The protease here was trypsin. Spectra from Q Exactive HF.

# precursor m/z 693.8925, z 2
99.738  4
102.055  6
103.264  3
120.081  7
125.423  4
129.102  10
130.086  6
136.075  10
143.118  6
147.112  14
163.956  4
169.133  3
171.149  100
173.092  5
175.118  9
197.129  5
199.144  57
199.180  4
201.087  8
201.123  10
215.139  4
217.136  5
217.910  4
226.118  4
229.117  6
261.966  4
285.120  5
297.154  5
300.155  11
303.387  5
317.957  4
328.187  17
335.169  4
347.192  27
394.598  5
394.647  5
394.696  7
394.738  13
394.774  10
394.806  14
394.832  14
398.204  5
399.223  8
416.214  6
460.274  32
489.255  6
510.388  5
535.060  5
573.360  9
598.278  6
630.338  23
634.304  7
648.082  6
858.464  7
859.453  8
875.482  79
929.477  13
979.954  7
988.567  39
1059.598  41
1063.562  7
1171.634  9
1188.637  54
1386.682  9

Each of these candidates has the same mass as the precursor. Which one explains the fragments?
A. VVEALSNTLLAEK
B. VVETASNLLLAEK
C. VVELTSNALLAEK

Answer: A
The number of matched b and y ions is 11 for A, 8 for B and 8 for C.

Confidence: near certain
Peak annotations: {"102.055": "immonium E", "129.102": "y1-18", "130.086": "y1-17", "147.112": "y1", "171.149": "a2", "173.092": "EA-28 internal", "197.129": "TL-18 internal", "199.144": "b2", "201.087": "EA internal", "201.123": "LS internal", "215.139": "TL internal", "229.117": "VE internal", "300.155": "VEA internal", "328.187": "b3", "347.192": "y3", "399.223": "b4", "416.214": "LSNT internal", "460.274": "y4", "573.360": "y5", "858.464": "y8-17", "875.482": "y8", "988.567": "y9", "1059.598": "y10", "1188.637": "y11"}